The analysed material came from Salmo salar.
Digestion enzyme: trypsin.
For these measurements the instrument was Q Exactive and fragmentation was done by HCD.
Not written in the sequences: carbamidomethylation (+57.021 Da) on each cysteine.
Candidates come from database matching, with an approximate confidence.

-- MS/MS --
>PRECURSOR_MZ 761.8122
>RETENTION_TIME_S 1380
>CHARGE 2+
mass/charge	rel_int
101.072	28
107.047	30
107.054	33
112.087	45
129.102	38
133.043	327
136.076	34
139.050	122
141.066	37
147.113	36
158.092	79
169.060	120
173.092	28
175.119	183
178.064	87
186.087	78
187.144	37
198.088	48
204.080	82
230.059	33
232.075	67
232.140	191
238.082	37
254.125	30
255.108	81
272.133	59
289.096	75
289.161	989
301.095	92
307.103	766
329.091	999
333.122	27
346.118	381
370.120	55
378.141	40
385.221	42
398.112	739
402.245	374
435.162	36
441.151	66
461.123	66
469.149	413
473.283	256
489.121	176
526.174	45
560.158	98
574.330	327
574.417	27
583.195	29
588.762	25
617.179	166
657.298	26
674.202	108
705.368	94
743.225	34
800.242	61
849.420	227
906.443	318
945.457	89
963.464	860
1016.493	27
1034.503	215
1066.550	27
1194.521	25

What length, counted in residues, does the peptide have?
Its length is 16 residues.

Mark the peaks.
329.091 (b3) | 289.161 (y3) | 963.464 (y11) | 346.118 (int. CAGG) | 402.245 (y4) | 574.330 (y6) | 133.043 (imm C(cam)) | 906.443 (y10) | 473.283 (y5) | 849.420 (y9) | 1034.503 (y12) | 232.140 (y2) | 175.119 (y1) | 489.121 (b4) | 617.179 (b6) | 169.060 (b2) | 674.202 (b7) | 560.158 (b5) | 705.368 (y7) | 301.095 (a3) | 945.457 (y11-H2O) | 204.080 (int. CA-CO) | 158.092 (y1-NH3) | 186.087 (int. AGG) | 289.096 (int. CAG) | 232.075 (int. CA) | 461.123 (a4) | 800.242 (b9-H2O) | 272.133 (y3-NH3) | 112.087 (imm R-NH3) | 385.221 (y4-NH3) | 141.066 (a2) | 743.225 (b8-H2O) | 173.092 (int. TA) | 101.072 (imm Q) | 333.122 (int. GSGM) | 1016.493 (y12-H2O) | 588.762 (y13-H2O^2)

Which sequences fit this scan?
[Gln->pyro-Glu]-QGCCAGGSGMTALGGR - firm, 99%

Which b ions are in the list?
b2, b3, b4, b5, b6 and b7.

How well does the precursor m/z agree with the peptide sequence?
A theoretical m/z of 761.8134 puts the error at -1.6 ppm.

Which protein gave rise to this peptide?
Inter-alpha-trypsin inhibitor heavy chain H2 (LOC106609267, A0A1S3SG78), residues 640 to 655 (shared; other genes: 1).